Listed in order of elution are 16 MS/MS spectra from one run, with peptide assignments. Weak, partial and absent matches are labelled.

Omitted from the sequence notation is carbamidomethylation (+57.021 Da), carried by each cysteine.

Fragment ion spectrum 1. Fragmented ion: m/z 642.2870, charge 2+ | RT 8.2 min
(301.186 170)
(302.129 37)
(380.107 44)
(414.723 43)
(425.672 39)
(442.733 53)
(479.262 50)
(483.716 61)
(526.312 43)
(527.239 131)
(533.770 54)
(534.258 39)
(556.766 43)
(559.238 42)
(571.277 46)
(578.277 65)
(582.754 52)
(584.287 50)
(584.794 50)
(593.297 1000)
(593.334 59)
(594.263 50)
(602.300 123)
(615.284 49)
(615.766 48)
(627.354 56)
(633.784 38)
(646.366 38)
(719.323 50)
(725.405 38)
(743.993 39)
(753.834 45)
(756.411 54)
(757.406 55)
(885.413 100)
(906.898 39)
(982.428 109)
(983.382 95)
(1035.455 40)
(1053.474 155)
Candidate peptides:
* TEAGAETRS(ph)PGK, probability 0.95
* TEAGAET(ph)RSPGK, probability 0.05
Modified residues: phosphorylation on S9 | Theoretical neutral mass: 1282.5555 Da | Precursor error: +3.1 ppm | Protein: ATP-dependent RNA helicase DDX24 (DDX24, Q9GZR7) | Neutral mass: 1282.559 Da | Order taken from the database: T1-E2, G4-E6, T7-S9, P10-K12
Ions assigned for the first candidate: 301.186 (y3), 302.129 (b3), 442.733 (y9-H3PO4(2+)), 526.312 (y5-H3PO4), 527.239 (y10(2+)), 559.238 (b6), 582.754 (y11-H2O(2+)), 593.297 (precursor-H3PO4(2+)), 627.354 (y6-H3PO4), 633.784 (precursor-NH3(2+)), 756.411 (y7-H3PO4), 885.413 (b9-H3PO4), 982.428 (y9), 983.382 (b9), 1035.455 (y10-H2O), 1053.474 (y10)

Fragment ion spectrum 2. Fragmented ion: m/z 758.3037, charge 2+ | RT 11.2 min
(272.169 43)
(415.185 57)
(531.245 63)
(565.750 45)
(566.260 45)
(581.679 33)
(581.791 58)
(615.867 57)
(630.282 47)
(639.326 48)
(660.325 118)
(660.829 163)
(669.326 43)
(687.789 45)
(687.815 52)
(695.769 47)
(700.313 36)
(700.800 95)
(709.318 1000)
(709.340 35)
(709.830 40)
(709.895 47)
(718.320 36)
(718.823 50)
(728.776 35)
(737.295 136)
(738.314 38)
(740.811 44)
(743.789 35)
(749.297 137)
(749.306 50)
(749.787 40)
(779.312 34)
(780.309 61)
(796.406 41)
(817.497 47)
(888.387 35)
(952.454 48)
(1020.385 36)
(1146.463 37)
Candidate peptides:
* ASES(ph)PARGPSGS(ph)PR, probability 0.75
* ASES(ph)PARGPS(ph)GSPR, probability 0.15
Protein: Cytoplasmic dynein 1 light intermediate chain 2 (DYNC1LI2, O43237) | Neutral mass: 1514.593 Da
Ions assigned for the first candidate: 272.169 (y2), 531.245 (y10(2+)), 565.750 (y11-H3PO4(2+)), 630.282 (y12-H3PO4(2+)), 639.326 (y7-H3PO4), 709.318 (precursor-H3PO4(2+)), 737.295 (y7), 749.297 (precursor-H2O(2+)), 749.787 (precursor-NH3(2+)), 779.312 (b7), 1146.463 (b12-H3PO4)

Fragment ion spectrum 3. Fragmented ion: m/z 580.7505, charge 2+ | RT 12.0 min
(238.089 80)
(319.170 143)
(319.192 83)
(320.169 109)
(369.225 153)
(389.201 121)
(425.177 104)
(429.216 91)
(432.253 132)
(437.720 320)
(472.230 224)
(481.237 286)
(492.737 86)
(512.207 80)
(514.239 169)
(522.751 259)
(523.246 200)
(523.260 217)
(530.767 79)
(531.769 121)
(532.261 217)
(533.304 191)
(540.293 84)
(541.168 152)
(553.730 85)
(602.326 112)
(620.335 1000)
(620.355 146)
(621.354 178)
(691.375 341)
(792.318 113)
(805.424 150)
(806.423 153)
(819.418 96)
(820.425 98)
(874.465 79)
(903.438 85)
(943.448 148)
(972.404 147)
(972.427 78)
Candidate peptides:
* TSS(ph)NASTISGR, probability 0.75
* TS(ph)SNASTISGR, probability 0.20
Protein: Forkhead box protein O1 (FOXO1, Q12778) | Neutral mass: 1159.486 Da
Ions assigned for the first candidate: 319.170 (y3), 389.201 (internal-STIS), 432.253 (y4), 437.720 (y9-H3PO4(2+)), 481.237 (y10-H3PO4(2+)), 531.769 (precursor-H3PO4(2+)), 533.304 (y5), 541.168 (b5), 602.326 (y6-H2O), 620.335 (y6), 691.375 (y7), 805.424 (y8), 806.423 (y8 isotope), 972.404 (y9)

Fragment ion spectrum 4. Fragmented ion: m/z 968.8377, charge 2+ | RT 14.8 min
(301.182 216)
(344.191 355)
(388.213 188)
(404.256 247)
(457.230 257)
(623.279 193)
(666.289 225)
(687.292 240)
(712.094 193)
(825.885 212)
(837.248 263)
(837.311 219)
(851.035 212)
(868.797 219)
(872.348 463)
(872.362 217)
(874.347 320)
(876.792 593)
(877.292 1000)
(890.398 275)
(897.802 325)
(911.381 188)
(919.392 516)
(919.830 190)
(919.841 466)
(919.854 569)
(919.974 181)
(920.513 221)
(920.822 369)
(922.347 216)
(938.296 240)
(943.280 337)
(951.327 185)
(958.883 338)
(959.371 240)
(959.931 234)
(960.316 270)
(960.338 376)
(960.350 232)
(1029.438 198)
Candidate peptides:
* S(ph)PHSDVGCSS(ph)DEDGTVK, probability 0.20
* SPHSDVGCS(ph)S(ph)DEDGTVK, probability 0.15
* S(ph)PHSDVGCS(ph)SDEDGTVK, probability 0.10
Neutral mass: 1935.661 Da
Ions assigned for the first candidate: 404.256 (y4), 837.248 (b15-H2O(2+)), 919.392 (y9-H3PO4), 919.854 (precursor-H3PO4(2+)), 960.316 (precursor-NH3(2+))

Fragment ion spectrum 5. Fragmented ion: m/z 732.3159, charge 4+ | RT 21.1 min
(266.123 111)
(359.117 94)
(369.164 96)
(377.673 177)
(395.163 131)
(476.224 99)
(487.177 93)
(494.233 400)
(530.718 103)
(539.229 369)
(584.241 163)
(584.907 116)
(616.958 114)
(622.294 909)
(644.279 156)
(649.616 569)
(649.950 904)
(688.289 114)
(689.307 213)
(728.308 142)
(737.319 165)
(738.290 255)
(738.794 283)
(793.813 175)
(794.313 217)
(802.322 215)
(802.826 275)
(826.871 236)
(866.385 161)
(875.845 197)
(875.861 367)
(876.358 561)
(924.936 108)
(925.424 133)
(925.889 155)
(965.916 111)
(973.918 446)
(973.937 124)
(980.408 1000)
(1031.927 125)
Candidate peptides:
* HQEVQDQDPVFQGSDSSGYQS(ph)DHKK, probability 0.45
* HQEVQDQDPVFQGSDS(ph)SGYQSDHKK, probability 0.15
* HQEVQDQDPVFQGSDSS(ph)GYQSDHKK, probability 0.15
* HQEVQDQDPVFQGS(ph)DSSGYQSDHKK, probability 0.10
Protein: DNA-directed RNA polymerase I subunit RPA43 (POLR1F, Q3B726) | Neutral mass: 2925.234 Da
Ions assigned for the first candidate: 266.123 (b2), 359.117 (internal-DQD), 369.164 (b6(2+)), 395.163 (b3), 476.224 (b4-H2O), 487.177 (internal-QDQD), 494.233 (b4), 530.718 (b9-NH3(2+)), 539.229 (b9(2+)), 584.241 (y15(3+)), 622.294 (b5), 649.616 (y17(3+)), 649.950 (y17(3+) isotope), 689.307 (y13-H3PO4(2+)), 737.319 (b6), 738.290 (y13(2+)), 738.794 (y13(2+) isotope), 793.813 (y14-NH3(2+)), 794.313 (y14-NH3(2+) isotope), 802.322 (y14(2+)), 802.826 (y14(2+) isotope), 826.871 (y15-H3PO4(2+)), 875.861 (y15(2+)), 876.358 (y15(2+) isotope), 924.936 (y17-H3PO4(2+)), 973.918 (y17(2+)), 980.408 (b8)

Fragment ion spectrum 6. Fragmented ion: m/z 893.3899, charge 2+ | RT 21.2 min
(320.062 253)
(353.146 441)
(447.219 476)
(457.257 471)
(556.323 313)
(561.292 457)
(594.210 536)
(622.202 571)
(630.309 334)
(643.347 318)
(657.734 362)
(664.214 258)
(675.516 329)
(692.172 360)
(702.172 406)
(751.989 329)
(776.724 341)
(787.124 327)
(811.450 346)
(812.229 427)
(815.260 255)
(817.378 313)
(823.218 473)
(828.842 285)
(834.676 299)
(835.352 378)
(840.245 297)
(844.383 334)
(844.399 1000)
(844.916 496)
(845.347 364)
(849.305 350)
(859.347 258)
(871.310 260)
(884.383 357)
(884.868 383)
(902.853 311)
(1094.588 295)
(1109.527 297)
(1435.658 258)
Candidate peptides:
* RNS(ph)SS(ph)PVSPASVPGQR, probability 0.55
* RNSS(ph)S(ph)PVSPASVPGQR, probability 0.25
* RNS(ph)S(ph)SPVSPASVPGQR, probability 0.05
Protein: Probable E3 ubiquitin-protein ligase IRF2BPL (IRF2BPL, Q9H1B7) | Neutral mass: 1784.765 Da
Ions assigned for the first candidate: 457.257 (y4), 556.323 (y5), 594.210 (b5-H3PO4), 643.347 (y6), 692.172 (b5), 811.450 (y8), 844.399 (precursor-H3PO4(2+)), 884.383 (precursor-H2O(2+)), 884.868 (precursor-NH3(2+)), 1094.588 (y11)

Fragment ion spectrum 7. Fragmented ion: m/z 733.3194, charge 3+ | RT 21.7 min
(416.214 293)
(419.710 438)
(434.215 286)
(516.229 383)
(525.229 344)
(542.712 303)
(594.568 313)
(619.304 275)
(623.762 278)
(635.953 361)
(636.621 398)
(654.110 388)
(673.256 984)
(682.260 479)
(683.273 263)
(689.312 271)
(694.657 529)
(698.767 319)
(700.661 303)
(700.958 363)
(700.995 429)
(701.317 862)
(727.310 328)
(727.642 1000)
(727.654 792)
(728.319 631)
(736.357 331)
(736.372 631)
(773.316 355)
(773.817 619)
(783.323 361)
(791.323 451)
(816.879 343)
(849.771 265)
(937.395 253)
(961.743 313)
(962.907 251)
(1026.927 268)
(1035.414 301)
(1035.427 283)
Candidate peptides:
* KSEAGHASS(ph)PDSEVTSLCQK, probability 0.60
* KSEAGHAS(ph)SPDSEVTSLCQK, probability 0.20
* KSEAGHASSPDS(ph)EVTSLCQK, probability 0.10
Protein: Zinc finger CCHC domain-containing protein 8 (ZCCHC8, Q6NZY4) | Neutral mass: 2196.936 Da
Ions assigned for the first candidate: 416.214 (b4), 525.229 (b11-H3PO4(2+)), 673.256 (b13-H2O(2+)), 682.260 (b13(2+)), 700.661 (precursor-H3PO4(3+)), 700.995 (precursor-H3PO4(3+) isotope), 727.310 (precursor-H2O(3+)), 727.642 (precursor-NH3(3+)), 736.372 (y6), 773.316 (b15-H2O(2+)), 773.817 (b15-NH3(2+)), 1026.927 (y19-NH3(2+)), 1035.427 (y19(2+))

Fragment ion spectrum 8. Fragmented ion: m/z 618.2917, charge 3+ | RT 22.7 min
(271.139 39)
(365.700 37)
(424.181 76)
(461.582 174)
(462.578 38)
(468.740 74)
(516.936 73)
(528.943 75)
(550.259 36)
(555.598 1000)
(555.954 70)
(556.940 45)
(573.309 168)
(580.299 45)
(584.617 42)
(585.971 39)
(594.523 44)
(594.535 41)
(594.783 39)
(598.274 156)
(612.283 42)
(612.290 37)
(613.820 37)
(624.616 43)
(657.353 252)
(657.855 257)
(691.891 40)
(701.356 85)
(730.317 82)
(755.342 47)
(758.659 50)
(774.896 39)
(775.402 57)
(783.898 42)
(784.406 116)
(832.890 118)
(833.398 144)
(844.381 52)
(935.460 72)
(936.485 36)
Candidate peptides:
* TSPSS(ph)PAPLPHQEATPR, probability 0.65
* TSPS(ph)SPAPLPHQEATPR, probability 0.20
Protein: Anion exchange protein 2 (SLC4A2, P04920) | Neutral mass: 1851.853 Da
Ions assigned for the first candidate: 555.598 (y15(3+)), 573.309 (y5), 612.290 (precursor-H2O(3+)), 657.353 (y12(2+)), 657.855 (y12(2+) isotope), 701.356 (y6), 783.898 (y15-H3PO4(2+)), 832.890 (y15(2+)), 833.398 (y15(2+) isotope), 935.460 (y8)

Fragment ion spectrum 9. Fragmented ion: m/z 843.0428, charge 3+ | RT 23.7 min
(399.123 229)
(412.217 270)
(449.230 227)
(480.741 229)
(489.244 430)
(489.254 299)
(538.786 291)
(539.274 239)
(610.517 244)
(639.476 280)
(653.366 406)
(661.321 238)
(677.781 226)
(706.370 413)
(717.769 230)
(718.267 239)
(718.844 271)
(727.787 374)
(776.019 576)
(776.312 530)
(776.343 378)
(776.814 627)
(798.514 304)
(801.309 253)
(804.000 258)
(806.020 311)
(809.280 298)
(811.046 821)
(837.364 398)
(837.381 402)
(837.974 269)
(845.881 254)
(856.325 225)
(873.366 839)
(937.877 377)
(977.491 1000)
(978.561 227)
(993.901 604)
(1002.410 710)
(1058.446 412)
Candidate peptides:
* GGSPIIQEPEEPSEHREESS(ph)PR, probability 0.25
* GGSPIIQEPEEPS(ph)EHREESSPR, probability 0.25
* GGSPIIQEPEEPSEHREES(ph)SPR, probability 0.10
Neutral mass: 2526.107 Da
Ions assigned for the first candidate: 412.217 (b5), 653.366 (b7), 776.019 (y19(3+)), 837.364 (precursor-NH3(3+)), 873.366 (y14(2+)), 937.877 (y15(2+)), 1058.446 (y17(2+))

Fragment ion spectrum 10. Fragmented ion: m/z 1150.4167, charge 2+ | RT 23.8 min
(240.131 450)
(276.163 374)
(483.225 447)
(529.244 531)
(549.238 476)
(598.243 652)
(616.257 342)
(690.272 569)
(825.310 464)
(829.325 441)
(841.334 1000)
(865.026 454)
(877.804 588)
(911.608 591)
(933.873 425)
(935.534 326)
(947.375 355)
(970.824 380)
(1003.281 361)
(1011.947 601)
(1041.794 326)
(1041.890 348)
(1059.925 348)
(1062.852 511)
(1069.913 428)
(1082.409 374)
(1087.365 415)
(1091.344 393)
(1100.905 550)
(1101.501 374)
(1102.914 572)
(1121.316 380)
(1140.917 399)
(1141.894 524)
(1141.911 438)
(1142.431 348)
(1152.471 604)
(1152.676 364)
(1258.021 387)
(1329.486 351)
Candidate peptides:
* GSDSS(ph)LSGNSDGGEEFCEEEK, probability 0.20
* GSDSSLS(ph)GNSDGGEEFCEEEK, probability 0.15
* GSDSSLSGNS(ph)DGGEEFCEEEK, probability 0.10
* GSDS(ph)SLSGNSDGGEEFCEEEK, probability 0.10
Neutral mass: 2298.819 Da
Ions assigned for the first candidate: 598.243 (y10-H2O(2+)), 616.257 (b7-H3PO4), 841.334 (y6), 1082.409 (y8-NH3), 1087.365 (b11), 1141.894 (precursor-NH3(2+))

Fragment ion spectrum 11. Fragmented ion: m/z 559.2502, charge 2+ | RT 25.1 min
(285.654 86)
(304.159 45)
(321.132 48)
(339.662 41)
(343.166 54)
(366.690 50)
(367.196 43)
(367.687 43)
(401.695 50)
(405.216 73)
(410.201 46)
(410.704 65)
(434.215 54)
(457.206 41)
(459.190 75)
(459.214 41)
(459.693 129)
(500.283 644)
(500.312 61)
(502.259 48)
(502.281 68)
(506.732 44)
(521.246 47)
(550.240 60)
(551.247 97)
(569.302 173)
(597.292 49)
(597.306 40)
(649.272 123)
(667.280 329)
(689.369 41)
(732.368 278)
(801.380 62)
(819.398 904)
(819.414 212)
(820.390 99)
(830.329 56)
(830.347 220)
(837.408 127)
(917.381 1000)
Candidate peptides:
* SLSYS(ph)PVER, probability 0.99
Modified residues: phosphorylation on S5 | Theoretical neutral mass: 1116.4853 Da | Precursor error: +0.5 ppm | Protein: Serine/arginine repetitive matrix protein 2 (SRRM2, Q9UQ35) | Neutral mass: 1116.486 Da | Order taken from the database: S1-L2, P6-V7, E8-R9
Ions assigned: 304.159 (y2), 366.690 (y6-H3PO4(2+)), 410.201 (y7-H3PO4(2+)), 459.190 (y7(2+)), 500.283 (y4), 506.732 (y8-H2O(2+)), 550.240 (precursor-H2O(2+)), 569.302 (y5-H3PO4), 649.272 (y5-H2O), 667.280 (y5), 732.368 (y6-H3PO4), 819.398 (y7-H3PO4), 830.347 (y6), 917.381 (y7)

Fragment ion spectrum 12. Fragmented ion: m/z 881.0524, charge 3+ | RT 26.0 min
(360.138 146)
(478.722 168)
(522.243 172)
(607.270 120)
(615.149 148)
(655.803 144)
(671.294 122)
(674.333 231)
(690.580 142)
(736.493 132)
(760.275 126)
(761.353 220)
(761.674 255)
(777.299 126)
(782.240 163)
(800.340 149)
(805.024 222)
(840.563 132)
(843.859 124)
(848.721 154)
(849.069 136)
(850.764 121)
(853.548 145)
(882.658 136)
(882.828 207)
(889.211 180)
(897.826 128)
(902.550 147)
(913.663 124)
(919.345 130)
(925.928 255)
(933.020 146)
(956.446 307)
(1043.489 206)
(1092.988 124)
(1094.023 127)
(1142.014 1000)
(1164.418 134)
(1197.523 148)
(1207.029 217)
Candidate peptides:
* TEEPLGS(ph)PHPSGTVESPGEGPQDTR, probability 0.40
* TEEPLGSPHPSGT(ph)VESPGEGPQDTR, probability 0.10
* TEEPLGSPHPS(ph)GTVESPGEGPQDTR, probability 0.05
* TEEPLGSPHPSGTVES(ph)PGEGPQDTR, probability 0.05
Neutral mass: 2640.135 Da
Ions assigned for the first candidate: 360.138 (b3), 478.722 (y9(2+)), 522.243 (y10(2+)), 956.446 (y9), 1043.489 (y10), 1092.988 (y21(2+)), 1197.523 (y23-NH3(2+))

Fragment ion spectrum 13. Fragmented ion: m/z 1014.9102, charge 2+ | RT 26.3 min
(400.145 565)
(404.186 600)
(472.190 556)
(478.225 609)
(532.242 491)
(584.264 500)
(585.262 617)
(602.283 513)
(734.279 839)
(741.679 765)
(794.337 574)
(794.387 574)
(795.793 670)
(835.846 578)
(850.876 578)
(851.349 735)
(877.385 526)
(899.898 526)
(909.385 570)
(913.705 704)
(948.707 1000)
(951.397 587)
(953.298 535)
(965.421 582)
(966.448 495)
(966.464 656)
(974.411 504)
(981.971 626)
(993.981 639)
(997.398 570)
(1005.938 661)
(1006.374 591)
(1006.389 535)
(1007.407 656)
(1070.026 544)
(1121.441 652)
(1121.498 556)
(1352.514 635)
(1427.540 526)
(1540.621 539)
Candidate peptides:
* GAGSSEINCNMNDFQDNR, probability 0.90
Modified residues: only the fixed ones | Theoretical neutral mass: 2027.8062 Da | Precursor error: -0.2 ppm | Protein: Intermembrane lipid transfer protein VPS13D (VPS13D, Q5THJ4) | Neutral mass: 2027.806 Da | Order taken from the database: G1-E6, N8-M11, D13-F14, D16-R18
Ions assigned: 404.186 (y3), 532.242 (y4), 584.264 (b7-H2O), 602.283 (b7), 794.337 (y6), 1006.389 (precursor-NH3(2+)), 1121.441 (b11), 1427.540 (y11), 1540.621 (y12)

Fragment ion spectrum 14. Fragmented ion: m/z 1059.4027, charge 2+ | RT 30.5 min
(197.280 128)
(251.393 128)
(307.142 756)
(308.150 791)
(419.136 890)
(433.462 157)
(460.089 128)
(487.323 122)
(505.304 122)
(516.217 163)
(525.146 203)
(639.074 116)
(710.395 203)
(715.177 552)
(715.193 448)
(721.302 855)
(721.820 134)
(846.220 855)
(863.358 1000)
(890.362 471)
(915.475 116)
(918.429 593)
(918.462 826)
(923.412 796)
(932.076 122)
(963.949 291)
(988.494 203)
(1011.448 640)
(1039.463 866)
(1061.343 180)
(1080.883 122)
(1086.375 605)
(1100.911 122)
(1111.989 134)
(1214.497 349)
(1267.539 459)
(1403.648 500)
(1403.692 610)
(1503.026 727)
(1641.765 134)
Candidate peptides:
* S(ph)DSESEEEDLPVGEEVCK, probability 0.35
* SDSES(ph)EEEDLPVGEEVCK, probability 0.20
* SDS(ph)ESEEEDLPVGEEVCK, probability 0.05
Neutral mass: 2116.791 Da
Ions assigned for the first candidate: 307.142 (y2), 715.177 (b6), 1403.648 (y12)

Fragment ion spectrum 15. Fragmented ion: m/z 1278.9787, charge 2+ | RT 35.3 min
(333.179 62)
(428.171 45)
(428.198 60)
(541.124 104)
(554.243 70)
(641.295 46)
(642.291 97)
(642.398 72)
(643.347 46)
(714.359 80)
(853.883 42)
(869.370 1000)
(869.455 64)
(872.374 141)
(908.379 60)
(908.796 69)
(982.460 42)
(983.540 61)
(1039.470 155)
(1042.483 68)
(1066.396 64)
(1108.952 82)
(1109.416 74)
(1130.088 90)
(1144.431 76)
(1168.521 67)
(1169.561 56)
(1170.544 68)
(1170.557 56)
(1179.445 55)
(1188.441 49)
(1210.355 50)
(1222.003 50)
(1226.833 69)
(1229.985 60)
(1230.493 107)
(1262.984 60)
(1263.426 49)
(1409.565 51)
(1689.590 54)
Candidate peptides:
* (pyro)-QASASY(ph)DSEEEEEGLPMSYDEK, probability 0.75
* (pyro)-QASASYDS(ph)EEEEEGLPMSYDEK, probability 0.10
Protein: Bromodomain-containing protein 3 (BRD3, Q15059) | Neutral mass: 2555.943 Da
Ions assigned for the first candidate: 428.171 (b5), 554.243 (y4), 869.370 (y7), 982.460 (y8), 1039.470 (y9), 1144.431 (y19(2+)), 1168.521 (y10), 1179.445 (y20-NH3(2+)), 1229.985 (precursor-H3PO4(2+)), 1230.493 (precursor-H3PO4(2+) isotope), 1409.565 (y12-NH3)

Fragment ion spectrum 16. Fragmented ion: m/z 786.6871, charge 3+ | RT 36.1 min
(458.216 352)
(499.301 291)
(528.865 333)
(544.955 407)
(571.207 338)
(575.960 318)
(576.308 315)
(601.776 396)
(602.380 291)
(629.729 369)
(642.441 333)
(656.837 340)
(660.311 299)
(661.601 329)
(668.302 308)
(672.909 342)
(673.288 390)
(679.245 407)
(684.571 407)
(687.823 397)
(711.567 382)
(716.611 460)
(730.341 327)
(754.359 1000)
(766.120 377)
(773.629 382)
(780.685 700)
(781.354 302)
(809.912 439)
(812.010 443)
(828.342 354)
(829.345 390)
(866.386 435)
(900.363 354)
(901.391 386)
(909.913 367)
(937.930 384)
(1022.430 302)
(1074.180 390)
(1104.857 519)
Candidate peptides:
* KADSEEERDDVST(ph)LGSMLPAK, probability 0.15
* KADSEEERDDVS(ph)TLGSMLPAK, probability 0.15
* KADSEEERDDVSTLGS(ph)MLPAK, probability 0.15
* KADS(ph)EEERDDVSTLGSMLPAK, probability 0.15
Neutral mass: 2357.039 Da
Ions assigned for the first candidate: 780.685 (precursor-H2O(3+)), 828.342 (b14(2+)), 900.363 (b16(2+)), 1022.430 (b18(2+))

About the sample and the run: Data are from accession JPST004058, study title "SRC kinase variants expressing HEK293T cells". Taxon: Homo sapiens. Digestion enzyme: trypsin.